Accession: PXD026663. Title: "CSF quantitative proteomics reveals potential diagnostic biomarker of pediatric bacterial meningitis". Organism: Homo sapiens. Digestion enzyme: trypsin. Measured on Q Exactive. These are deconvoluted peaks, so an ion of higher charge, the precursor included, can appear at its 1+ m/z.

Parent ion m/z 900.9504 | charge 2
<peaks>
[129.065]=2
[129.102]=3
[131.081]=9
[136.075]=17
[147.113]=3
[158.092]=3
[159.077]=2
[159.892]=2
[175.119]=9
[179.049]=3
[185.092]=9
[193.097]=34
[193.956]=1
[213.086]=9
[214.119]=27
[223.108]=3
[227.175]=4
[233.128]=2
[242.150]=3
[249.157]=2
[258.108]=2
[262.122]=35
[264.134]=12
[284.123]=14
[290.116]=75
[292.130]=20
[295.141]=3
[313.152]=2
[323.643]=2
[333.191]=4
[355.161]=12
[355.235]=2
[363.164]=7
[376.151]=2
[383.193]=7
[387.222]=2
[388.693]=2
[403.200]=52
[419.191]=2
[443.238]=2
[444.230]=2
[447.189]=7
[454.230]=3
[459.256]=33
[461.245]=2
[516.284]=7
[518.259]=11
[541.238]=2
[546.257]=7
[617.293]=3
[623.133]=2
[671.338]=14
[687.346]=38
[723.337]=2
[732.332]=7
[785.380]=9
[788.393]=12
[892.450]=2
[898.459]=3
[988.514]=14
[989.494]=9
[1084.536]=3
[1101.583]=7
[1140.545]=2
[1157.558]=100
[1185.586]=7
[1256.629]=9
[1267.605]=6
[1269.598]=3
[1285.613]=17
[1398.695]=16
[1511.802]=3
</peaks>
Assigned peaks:
y(1) +R 175.119
y(6) 732.332
y(11) 1157.558
y(12) +Q 1285.613
y(13) +L 1398.695
b(1) +(cam)-T 159.077
b(2) +M 290.116
b(3) +L 403.200
b(4) +L 516.284
y(1)-NH3 158.092
y(12)-H2O 1267.605
a(1) 131.081
a(2) 262.122
AG internal 129.065
LL internal 227.175
LQ internal 242.150
PAGS internal 313.152
LLQ internal 355.235
imm Y 136.075
Peptide call: (cam)-TMLLQPAGSLGSYSYR, probability 0.40